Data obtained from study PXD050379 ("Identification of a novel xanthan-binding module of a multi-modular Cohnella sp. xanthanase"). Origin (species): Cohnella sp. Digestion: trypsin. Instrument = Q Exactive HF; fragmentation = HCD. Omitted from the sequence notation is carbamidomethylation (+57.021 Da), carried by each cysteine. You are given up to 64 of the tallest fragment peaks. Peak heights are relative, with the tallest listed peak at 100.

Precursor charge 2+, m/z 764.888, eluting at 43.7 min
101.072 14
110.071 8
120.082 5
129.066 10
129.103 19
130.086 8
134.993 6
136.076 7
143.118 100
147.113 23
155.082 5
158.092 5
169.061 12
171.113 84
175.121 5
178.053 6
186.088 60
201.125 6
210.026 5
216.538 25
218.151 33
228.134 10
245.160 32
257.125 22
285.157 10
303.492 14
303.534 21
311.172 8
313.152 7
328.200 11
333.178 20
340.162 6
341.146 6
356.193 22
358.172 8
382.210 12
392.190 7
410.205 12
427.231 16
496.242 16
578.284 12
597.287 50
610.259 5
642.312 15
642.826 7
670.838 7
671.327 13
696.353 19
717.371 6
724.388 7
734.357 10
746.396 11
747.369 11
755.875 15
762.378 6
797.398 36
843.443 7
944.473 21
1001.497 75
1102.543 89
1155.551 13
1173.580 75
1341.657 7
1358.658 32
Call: AVGQATGFTVTYDAK (prob. 99%)
Modifications: none
Formula: C68H105N17O23
Backbone bonds with an ion: 13 of 14
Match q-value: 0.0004
Source protein: Stalk domain-containing protein (KB449_08190, A0ABT6TGJ7)
Position in protein: 434-448
Observed mass: 1527.761 Da
Order taken from the database: A1-V2
Annotated peaks:
mz,ion
101.07,Imm-Q
120.08,Imm-F
129.10,y(1)-H2O
130.09,y(1)-NH3
136.08,Imm-Y
143.12,a(2)
147.11,y(1)
158.09,internal GQ-CO
171.11,b(2)
186.09,internal GQ
201.13,y(2)-NH3
218.15,y(2)
228.13,b(3)
257.13,internal GQA
285.16,internal VGQ
328.20,a(4)
333.18,y(3)
356.19,b(4)
358.17,internal GQAT
410.21,b(5)-NH3
427.23,b(5)
496.24,y(4)
578.28,y(11)-H2O²⁺
597.29,y(5)
642.31,y(12)-H2O²⁺
671.33,y(13)-NH3²⁺
696.35,y(6)
755.88,parent-H2O²⁺
797.40,y(7)
944.47,y(8)
1001.50,y(9)
1102.54,y(10)
1173.58,y(11)
1358.66,y(13)